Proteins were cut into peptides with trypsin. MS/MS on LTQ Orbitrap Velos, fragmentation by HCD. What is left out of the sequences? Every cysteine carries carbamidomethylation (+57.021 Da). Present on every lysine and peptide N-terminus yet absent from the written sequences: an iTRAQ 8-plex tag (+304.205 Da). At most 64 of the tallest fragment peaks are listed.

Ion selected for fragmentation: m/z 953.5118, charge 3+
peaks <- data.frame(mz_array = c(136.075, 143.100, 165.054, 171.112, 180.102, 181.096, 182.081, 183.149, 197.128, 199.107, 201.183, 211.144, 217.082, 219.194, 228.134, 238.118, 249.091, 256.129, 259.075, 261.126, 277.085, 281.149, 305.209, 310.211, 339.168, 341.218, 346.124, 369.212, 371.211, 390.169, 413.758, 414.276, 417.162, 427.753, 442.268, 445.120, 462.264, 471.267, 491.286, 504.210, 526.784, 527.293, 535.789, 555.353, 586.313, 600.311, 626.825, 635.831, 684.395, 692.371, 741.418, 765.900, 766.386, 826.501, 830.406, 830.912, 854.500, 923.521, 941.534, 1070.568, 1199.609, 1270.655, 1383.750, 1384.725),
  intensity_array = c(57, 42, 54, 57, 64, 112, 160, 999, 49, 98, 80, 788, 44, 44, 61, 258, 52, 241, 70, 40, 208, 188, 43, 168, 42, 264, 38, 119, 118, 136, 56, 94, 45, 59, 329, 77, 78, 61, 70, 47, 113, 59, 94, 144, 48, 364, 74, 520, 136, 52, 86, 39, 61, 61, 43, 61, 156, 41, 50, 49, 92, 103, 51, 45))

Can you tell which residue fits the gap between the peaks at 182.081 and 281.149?
They sit 99.068 apart, and that matches valine (V) (residue mass 99.068).

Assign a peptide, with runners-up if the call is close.
HLEGLSEEAIM(ox)ELNLPTGIPIVY (fairly high)

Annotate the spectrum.
136.08 → immonium Y
171.11 → GL internal
181.10 → PT-H2O internal
182.08 → y1+
183.15 → LP-CO internal
199.11 → PT internal
211.14 → LP internal
217.08 → SE internal
228.13 → LN internal
238.12 → PTG-H2O internal
249.09 → M(ox)E-CO internal
256.13 → PTG internal
259.08 → M(ox)E-H2O internal
261.13 → IM(ox) internal
277.09 → M(ox)E internal
281.15 → y2+
305.21 → whole tag
310.21 → PIV internal
341.22 → LNL internal
346.12 → SEE internal
369.21 → LPTG internal
371.21 → b4++
390.17 → IM(ox)E internal
414.28 → a1+
417.16 → SEEA internal
427.75 → b5++
442.27 → b1+
462.26 → b6-H2O++
471.27 → b6++
491.29 → y4+
504.21 → M(ox)ELN internal
526.78 → b7-H2O++
527.29 → b7-H2O++ iso1
535.79 → b7++
555.35 → b2+
600.31 → b8++
626.83 → b9-H2O++
635.83 → b9++
684.40 → b3+
692.37 → b10++
741.42 → b4+
765.90 → b11++
826.50 → a5+
830.41 → b12++
830.91 → b12++ iso1
854.50 → b5+
923.52 → b6-H2O+
941.53 → b6+
1070.57 → b7+
1199.61 → b8+
1270.66 → b9+
1383.75 → b10+

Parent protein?
Phosphoglycerate mutase 1 (Pgam1, P25113, Rattus norvegicus), residues 196 to 218.

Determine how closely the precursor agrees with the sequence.
That is an error of +1.6 ppm, since the calculated m/z is 953.5103.

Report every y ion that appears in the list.
y1, y2 and y4.

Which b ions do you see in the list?
b1, b2, b3, b4, b5, b6, b7, b8, b9, b10, b11 and b12.